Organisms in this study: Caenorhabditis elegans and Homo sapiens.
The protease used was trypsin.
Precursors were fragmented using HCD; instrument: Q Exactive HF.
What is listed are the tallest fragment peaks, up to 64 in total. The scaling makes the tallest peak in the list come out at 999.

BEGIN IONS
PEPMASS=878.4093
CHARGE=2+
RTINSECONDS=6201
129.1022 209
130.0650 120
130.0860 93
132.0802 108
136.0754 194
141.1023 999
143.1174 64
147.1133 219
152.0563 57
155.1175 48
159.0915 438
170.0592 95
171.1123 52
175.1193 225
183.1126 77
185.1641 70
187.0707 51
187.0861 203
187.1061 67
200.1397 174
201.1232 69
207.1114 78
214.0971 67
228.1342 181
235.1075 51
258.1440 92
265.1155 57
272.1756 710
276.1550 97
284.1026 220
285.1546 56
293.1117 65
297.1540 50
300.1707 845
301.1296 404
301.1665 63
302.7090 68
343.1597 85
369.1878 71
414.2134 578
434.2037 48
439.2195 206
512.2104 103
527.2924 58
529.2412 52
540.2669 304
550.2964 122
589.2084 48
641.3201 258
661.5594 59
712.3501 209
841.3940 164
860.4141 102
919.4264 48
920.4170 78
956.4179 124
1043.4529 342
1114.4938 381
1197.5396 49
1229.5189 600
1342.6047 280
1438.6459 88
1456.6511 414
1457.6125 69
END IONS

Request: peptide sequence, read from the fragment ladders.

The precursor ion at m/z 878.4093 carries charge 2+, so its neutral mass is 1754.804 Da.

y ions, from the C-terminus, starting at water plus a proton (19.018):
y1 147.1133: +128.0955 = K
y2 276.1550: +129.0417 = E
y3 439.2195: +163.0645 = Y
y4 540.2669: +101.0474 = T
y5 641.3201: +101.0532 = T
y6 712.3501: +71.0300 = A
y7 841.3940: +129.0439 = E
y8 956.4179: +115.0239 = D
y9 1043.4529: +87.0350 = S
y10 1114.4938: +71.0409 = A
y11 1229.5189: +115.0251 = D
y12 1342.6047: +113.0858 = L/I
y13 1456.6511: +114.0464 = N
From the last y ion to the intact peptide (MH+): 299.16 = a gap consistent with L/I + W

For the b series, read from the N-terminus and start from a proton (1.007):
b2 300.1707: +299.1634 = a gap consistent with L/I + W
b3 414.2134: +114.0427 = N
b4 527.2924: +113.0790 = L/I

Combined: (299.1634 Da)NLDASDEATTYEK. These steps give only the mass of each gap. Mass does not tell L from I, so L stands for either.

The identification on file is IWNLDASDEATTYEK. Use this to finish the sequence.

299.1634 = IW (calculated 299.163)
The whole peptide comes to 1754.800 Da, against 1754.804 measured.

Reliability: 99%
What each peak is: b(2) (300.1707) | a(2) (272.1756) | y(11) (1229.5189) | b(3) (414.2134) | immonium W (159.0915) | y(13) (1456.6511) | int. WN (301.1296) | y(10) (1114.4938) | y(9) (1043.4529) | y(4) (540.2669) | y(12) (1342.6047) | y(5) (641.3201) | y(1) (147.1133) | y(6) (712.3501) | y(1)-H2O (129.1022) | y(3) (439.2195) | immonium Y (136.0754) | int. NL (228.1342) | int. NL-CO (200.1397) | y(7) (841.3940) | y(8) (956.4179) | y(2) (276.1550) | y(1)-NH3 (130.0860) | y(2)-H2O (258.1440) | y(13)-H2O (1438.6459) | int. NLD (343.1597) | int. YE (293.1117) | b(4) (527.2924) | int. WNLD (529.2412) | int. DA (187.0707)